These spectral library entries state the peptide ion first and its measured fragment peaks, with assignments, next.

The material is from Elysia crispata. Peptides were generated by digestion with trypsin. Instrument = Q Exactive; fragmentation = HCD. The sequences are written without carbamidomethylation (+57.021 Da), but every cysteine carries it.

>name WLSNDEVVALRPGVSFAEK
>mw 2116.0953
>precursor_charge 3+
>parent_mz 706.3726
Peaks
147.113, int 254 y1
159.092, int 813 imm(W)
168.080, int 62
170.060, int 340
175.119, int 84
187.087, int 226
198.127, int 67
200.143, int 370
202.082, int 107 int SN
210.128, int 67
219.149, int 300
223.108, int 62
227.154, int 230
230.077, int 86 int ND
240.135, int 77
245.075, int 104 int DE
247.144, int 77
255.149, int 927
258.145, int 212 y2-H2O
272.176, int 999 a2
276.154, int 139 y2
283.145, int 172
300.170, int 161 b2
317.109, int 181 int SND
324.172, int 87
344.147, int 60 int DEV
347.192, int 146 y3
352.165, int 93
359.120, int 118 int NDE
370.178, int 69
429.128, int 87
433.227, int 142
446.153, int 211 int SNDE
494.263, int 68 y4
507.194, int 69
545.217, int 99
581.296, int 110 y5
637.369, int 59 y12^2
637.874, int 63 y12^2 13C
686.348, int 116
751.930, int 66
754.303, int 85
763.421, int 73
791.409, int 201
801.449, int 197
834.437, int 309 y8
855.345, int 94
865.448, int 274
899.519, int 71
909.473, int 230 y17^2
957.522, int 75
984.526, int 108
990.542, int 169 y9
1097.626, int 69
1103.627, int 136 y10
1127.638, int 70
1145.646, int 64
1157.645, int 69 y11-NH3
1174.656, int 375 y11
1273.728, int 426 y12
1372.808, int 107 y13
1373.782, int 64
1542.793, int 81
1672.823, int 66
END
Estimated confidence: 99%

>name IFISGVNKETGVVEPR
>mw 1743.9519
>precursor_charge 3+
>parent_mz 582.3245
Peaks
121.084, int 45
129.102, int 403
130.065, int 33
130.086, int 52
133.043, int 33
136.076, int 328
147.112, int 69
156.076, int 77
158.092, int 36 y1-NH3
159.092, int 91
172.115, int 90
173.129, int 31 int IS-CO
175.119, int 120 y1
181.097, int 67
191.118, int 37
201.123, int 49 int IS
210.025, int 34
216.135, int 55
217.137, int 280
226.118, int 146 int SGV-H2O
228.171, int 34
233.165, int 999 a2
234.145, int 105
240.136, int 56 int KE-H2O
243.109, int 53
243.145, int 67 b2-H2O
244.130, int 107 int SGV
255.146, int 73 y2-NH3
258.145, int 47 int KE
261.159, int 351 b2
272.172, int 383 y2
292.130, int 57
357.216, int 38 int ISGV
358.173, int 41 int SGVN
362.240, int 105
401.218, int 35 y3
415.201, int 32
421.168, int 39
424.221, int 47
477.266, int 270
486.269, int 33 b9-NH3^2
500.282, int 98 y4
543.177, int 42
590.352, int 105
599.358, int 34 y5
642.851, int 44 y12^2
645.379, int 32
656.378, int 105 y6
671.270, int 36
686.368, int 55 y13^2
728.380, int 43
730.413, int 47
741.341, int 128
743.918, int 34
757.423, int 251 y7
805.229, int 40
822.438, int 51
886.463, int 246 y8
904.407, int 383
918.325, int 70
1014.562, int 76 y9
1017.512, int 35
1128.609, int 127 y10
1129.597, int 55 b11-NH3
END
Estimated confidence: 99%

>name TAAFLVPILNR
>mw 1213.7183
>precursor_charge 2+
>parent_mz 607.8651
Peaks
84.045, int 100
84.082, int 152
86.097, int 999 imm(L/I)
87.056, int 84 imm(N)
88.040, int 42
91.058, int 68
91.962, int 77
102.056, int 43
110.071, int 146
120.081, int 402 imm(F)
123.154, int 41
129.102, int 152
130.087, int 62
133.044, int 45
136.075, int 253
141.102, int 56
145.097, int 169 a2
147.113, int 72
149.045, int 70
159.092, int 56
159.113, int 48
159.536, int 44
160.464, int 41
166.087, int 54
167.056, int 212
173.092, int 216 b2
173.128, int 118
175.120, int 99 y1
178.054, int 45
183.113, int 64
185.165, int 68
187.108, int 54
197.128, int 55
200.137, int 40
201.123, int 110
211.143, int 57
215.140, int 67
219.113, int 49
221.084, int 183
222.084, int 51
225.043, int 506
227.021, int 61
228.134, int 51
239.095, int 464
244.129, int 233 b3
261.160, int 75
295.103, int 111
299.063, int 187
363.204, int 79 a4
369.123, int 46
391.199, int 101 b4
449.102, int 46
476.274, int 56
593.623, int 50
612.384, int 574 y5
711.451, int 136 y6
824.527, int 179 y7
841.189, int 58
988.042, int 47
END
Estimated confidence: 99%